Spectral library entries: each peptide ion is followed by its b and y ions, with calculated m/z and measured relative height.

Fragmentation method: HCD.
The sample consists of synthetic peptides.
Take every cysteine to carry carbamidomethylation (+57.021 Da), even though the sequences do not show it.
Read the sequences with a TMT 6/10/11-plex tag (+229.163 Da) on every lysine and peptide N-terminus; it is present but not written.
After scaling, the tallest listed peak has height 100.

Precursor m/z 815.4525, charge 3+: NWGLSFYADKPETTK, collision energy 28
(344.213,7) (b1)
(376.276,3) (y1)
(477.323,2) (y2)
(530.292,5) (b2)
(578.371,4) (y3)
(581.366,100) (y6++)
(587.314,2) (b3)
(638.879,4) (y7++)
(674.398,5) (y8++)
(700.398,5) (b4)
(707.414,1) (y4)
(755.930,5) (y9++)
(787.430,3) (b5)
(804.466,20) (y5)
(820.945,31) (b10++)
(829.464,4) (y10++)
(869.472,1) (b11++)
(872.980,5) (y11++)
(929.522,2) (y12++)
(933.993,3) (b12++)
(934.498,6) (b6)
(958.032,8) (y13++)
(984.517,2) (b13++)
(1035.041,1) (b14++)
(1051.072,5) (y14++)
(1097.562,2) (b7)
(1161.724,1) (y6)
(1168.599,2) (b8)
(1283.626,22) (b9)

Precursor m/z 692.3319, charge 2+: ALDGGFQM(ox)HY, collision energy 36
(182.081,1) (y1)
(301.207,18) (b1)
(319.140,46) (y2)
(414.291,13) (b2)
(466.175,4) (y3)
(529.318,52) (b3)
(586.340,14) (b4)
(643.361,100) (b5)
(790.430,66) (b6)
(918.488,77) (b7)
(1065.524,7) (b8)

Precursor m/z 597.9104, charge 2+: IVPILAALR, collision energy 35
(175.119,71) (y1)
(272.184,2) (y5++)
(288.203,3) (y2)
(343.254,94) (b1)
(359.240,2) (y3)
(377.253,4) (y7++)
(426.787,2) (y8++)
(430.277,4) (y4)
(442.323,100) (b2)
(543.361,4) (y5)
(652.460,25) (b4)
(656.445,3) (y6)
(753.498,93) (y7)
(765.544,15) (b5)
(836.581,13) (b6)
(852.567,50) (y8)
(907.618,22) (b7)
(1020.702,12) (b8)

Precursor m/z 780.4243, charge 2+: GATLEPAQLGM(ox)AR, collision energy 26
(175.119,18) (y1)
(246.156,7) (y2)
(287.192,11) (b1)
(358.229,23) (b2)
(450.213,5) (y4)
(459.276,22) (b3)
(563.297,3) (y5)
(572.361,26) (b4)
(691.356,2) (y6)
(701.403,100) (b5)
(762.393,2) (y7)
(798.456,2) (b6)
(859.445,38) (y8)
(869.493,6) (b7)
(988.488,7) (y9)
(997.552,9) (b8)
(1101.572,5) (y10)
(1110.636,7) (b9)
(1167.657,3) (b10)
(1202.620,6) (y11)
(1273.657,2) (y12)
(1314.693,2) (b11)
(1385.730,3) (b12)

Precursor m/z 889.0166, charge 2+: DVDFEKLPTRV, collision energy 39
(274.187,5) (y2)
(345.197,100) (b1)
(444.266,14) (b2)
(471.819,6) (y6++)
(472.288,23) (y4)
(559.292,71) (b3)
(585.372,13) (y5)
(596.834,19) (b6++)
(609.874,31) (y8++)
(653.376,11) (b7++)
(667.388,16) (y9++)
(706.361,9) (b4)
(716.922,23) (y10++)
(830.477,7) (b10++)
(835.404,17) (b5)
(942.630,19) (y6)
(1192.661,10) (b6)
(1218.741,35) (y8)
(1333.768,16) (y9)
(1432.836,16) (y10)

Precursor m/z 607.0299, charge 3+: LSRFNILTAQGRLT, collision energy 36
(293.697,40) (b3++)
(424.253,40) (b5++)
(480.795,20) (b6++)
(537.337,40) (b7++)
(574.331,20) (y5)
(587.861,60) (b8++)
(623.379,60) (b9++)
(645.368,60) (y6)
(687.409,40) (b10++)
(715.919,40) (b11++)
(746.416,100) (y7)
(859.500,40) (y8)